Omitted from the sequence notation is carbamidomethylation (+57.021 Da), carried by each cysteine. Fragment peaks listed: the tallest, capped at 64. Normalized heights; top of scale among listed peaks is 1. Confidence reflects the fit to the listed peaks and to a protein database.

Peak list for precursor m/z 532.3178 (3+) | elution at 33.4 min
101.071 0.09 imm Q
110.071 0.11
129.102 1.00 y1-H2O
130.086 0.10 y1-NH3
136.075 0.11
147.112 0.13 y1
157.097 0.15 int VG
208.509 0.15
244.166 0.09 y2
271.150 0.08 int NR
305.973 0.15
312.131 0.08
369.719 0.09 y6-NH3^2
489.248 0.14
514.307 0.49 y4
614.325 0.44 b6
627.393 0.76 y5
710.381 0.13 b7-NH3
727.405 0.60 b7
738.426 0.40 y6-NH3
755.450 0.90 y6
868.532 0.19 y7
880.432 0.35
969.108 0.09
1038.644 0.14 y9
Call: KNNTVGLIQLNRPK, very high, 99%
Elemental formula: C69H123N23O20
Calculated monoisotopic mass: 1593.9315 Da
Error: +0.1 ppm
Bonds covered: 8 of 13
Protein: Enoyl-CoA hydratase, mitochondrial (ECHS1, P30084)
Location: 43-56
Termini: one end was not made by the enzyme
Residues whose order the peaks leave open: K1-V5, N11-R12

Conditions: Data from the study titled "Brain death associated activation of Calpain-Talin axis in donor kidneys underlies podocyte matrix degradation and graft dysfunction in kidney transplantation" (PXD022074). Sample organism: Homo sapiens. The sample: run type: fraction series; material: kidney cortex biopsy, pooled; fraction: gel slice 18. Proteolysis: trypsin. The peptides were measured on Q Exactive HF.